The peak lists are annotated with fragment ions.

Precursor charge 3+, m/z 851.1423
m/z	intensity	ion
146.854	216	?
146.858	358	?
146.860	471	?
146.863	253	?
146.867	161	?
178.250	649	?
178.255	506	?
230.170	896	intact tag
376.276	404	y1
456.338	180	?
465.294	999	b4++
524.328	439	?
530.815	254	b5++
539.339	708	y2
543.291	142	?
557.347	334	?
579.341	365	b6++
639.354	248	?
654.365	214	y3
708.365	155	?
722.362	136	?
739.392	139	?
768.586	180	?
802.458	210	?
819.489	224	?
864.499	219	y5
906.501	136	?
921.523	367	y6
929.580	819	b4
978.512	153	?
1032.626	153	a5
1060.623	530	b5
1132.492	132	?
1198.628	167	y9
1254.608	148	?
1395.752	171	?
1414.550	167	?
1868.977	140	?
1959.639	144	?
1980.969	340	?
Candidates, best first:
  (tmt)-VK(tmt)QDMPPVGGYGPIDYK(tmt) [99%]
Formula: C109[13C]12H190N23[15N]3O31S
Calculated monoisotopic mass: 2550.4125 Da
Precursor error: -2.9 ppm
Bond coverage: 9 of 16
Observed mass: 2550.405 Da
Order not shown by the fragments: V1-D4, P7-V8, G9-Y11, P13-I14

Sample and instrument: The study's record names Homo sapiens and Bos taurus. Experimental condition: material: eye lens; extract: tryptic peptides, high-pH reversed-phase fraction; fraction: 4. Proteolytic enzyme: trypsin. Run on Orbitrap Fusion Lumos, fragmented with HCD.